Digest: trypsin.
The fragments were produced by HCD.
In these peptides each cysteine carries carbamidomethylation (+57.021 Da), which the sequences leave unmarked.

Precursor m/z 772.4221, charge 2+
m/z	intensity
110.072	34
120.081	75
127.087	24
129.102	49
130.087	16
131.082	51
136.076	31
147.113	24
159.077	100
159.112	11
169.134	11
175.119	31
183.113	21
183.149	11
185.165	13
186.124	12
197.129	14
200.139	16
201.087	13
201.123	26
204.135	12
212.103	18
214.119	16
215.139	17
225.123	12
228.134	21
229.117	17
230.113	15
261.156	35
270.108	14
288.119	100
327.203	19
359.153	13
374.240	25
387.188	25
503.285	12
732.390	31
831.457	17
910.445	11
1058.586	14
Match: SAEVVNLVTQELGGK, probability 0.98
Chemical formula: C66H114N18O24
Calculated mass: 1542.8253 Da
Backbone bonds with an ion: 11 of 14
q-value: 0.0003
Labelled peaks:
159.08	b2
288.12	b3
131.08	a2
129.10	y1-H2O
261.16	y3
732.39	y7
201.12	internal-VT
374.24	y4
387.19	b4
147.11	y1
228.13	internal-NL
183.11	internal-VT-H2O
327.20	internal-VNL
212.10	internal-TQ-H2O
229.12	internal-EV
831.46	y8
200.14	internal-NL-CO
214.12	internal-VN
130.09	y1-NH3
230.11	internal-TQ
1058.59	y10
270.11	b3-H2O
201.09	internal-AE
204.14	y2
503.29	y5
186.12	y2-H2O